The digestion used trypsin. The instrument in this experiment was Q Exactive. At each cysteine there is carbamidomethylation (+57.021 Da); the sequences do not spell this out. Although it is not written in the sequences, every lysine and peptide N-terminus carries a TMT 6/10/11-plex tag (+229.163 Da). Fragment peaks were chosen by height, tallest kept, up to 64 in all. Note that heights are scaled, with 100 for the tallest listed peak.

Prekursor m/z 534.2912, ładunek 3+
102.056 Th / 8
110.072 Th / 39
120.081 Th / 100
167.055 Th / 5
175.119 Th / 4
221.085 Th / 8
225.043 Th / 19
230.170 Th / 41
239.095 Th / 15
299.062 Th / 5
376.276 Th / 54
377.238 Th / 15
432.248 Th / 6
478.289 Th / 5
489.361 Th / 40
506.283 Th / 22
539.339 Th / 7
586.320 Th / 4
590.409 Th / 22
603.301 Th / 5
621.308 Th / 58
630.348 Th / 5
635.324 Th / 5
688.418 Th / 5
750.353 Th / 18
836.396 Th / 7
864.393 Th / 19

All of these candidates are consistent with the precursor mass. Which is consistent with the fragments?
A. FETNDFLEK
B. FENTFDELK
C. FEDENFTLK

C, which is FEDENFTLK.

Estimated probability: 99%
Fragment assignments: [(102.056, "immonium E"), (120.081, "immonium F"), (230.170, "cleaved tag"), (376.276, "y1"), (377.238, "b1"), (478.289, "a2"), (489.361, "y2"), (506.283, "b2"), (590.409, "y3"), (603.301, "b3-H2O"), (621.308, "b3"), (750.353, "b4"), (836.396, "a5"), (864.393, "b5")]